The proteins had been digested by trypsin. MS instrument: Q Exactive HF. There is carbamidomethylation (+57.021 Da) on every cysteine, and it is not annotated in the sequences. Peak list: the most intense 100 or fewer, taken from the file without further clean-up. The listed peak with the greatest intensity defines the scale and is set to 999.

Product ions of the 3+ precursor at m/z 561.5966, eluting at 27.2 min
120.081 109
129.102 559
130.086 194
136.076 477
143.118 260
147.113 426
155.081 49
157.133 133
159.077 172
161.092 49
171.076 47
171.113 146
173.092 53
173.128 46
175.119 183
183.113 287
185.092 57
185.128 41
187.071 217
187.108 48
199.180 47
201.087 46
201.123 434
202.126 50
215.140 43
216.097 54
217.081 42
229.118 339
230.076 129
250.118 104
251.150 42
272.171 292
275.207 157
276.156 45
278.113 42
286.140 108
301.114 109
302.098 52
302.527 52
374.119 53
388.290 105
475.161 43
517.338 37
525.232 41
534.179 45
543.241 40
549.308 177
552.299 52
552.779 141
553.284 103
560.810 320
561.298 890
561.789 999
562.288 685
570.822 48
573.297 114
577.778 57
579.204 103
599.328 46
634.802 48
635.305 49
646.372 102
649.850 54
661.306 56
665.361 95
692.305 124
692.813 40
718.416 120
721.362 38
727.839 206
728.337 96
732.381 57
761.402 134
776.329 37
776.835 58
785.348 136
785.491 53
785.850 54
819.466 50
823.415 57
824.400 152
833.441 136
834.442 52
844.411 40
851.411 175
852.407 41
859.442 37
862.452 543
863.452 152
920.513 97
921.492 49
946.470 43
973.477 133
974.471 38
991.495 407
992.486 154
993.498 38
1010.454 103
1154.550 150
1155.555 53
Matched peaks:
* 129.102 = y1-H2O
* 130.086 = y1-NH3
* 136.076 = imm. Y
* 147.113 = y1
* 201.123 = a2
* 202.126 = a2 iso1
* 229.118 = b2
* 275.207 = y2
* 301.114 = internal ADN
* 302.098 = internal DAD
* 374.119 = internal DEE
* 388.290 = y3
* 517.338 = y4
* 577.778 = y9++
* 634.802 = y10++
* 635.305 = y10++ iso1
* 646.372 = y5
* 727.839 = y12++
* 728.337 = y12++ iso1
* 761.402 = y6
* 776.835 = y13-NH3++
* 785.348 = y13++
* 785.850 = y13++ iso1
* 862.452 = y7
* 863.452 = y7 iso1
* 973.477 = y8-H2O
* 991.495 = y8
* 1154.550 = y9
* 1155.555 = y9 iso1
Top candidate: LDADNYETDEELKK
Confidence: 0.99
PTMs: none | Formula: C71H111N17O30 | Precursor error: -0.2 ppm | Matched intensity: 38% | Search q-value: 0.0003 | Neutral mass: 1681.768 Da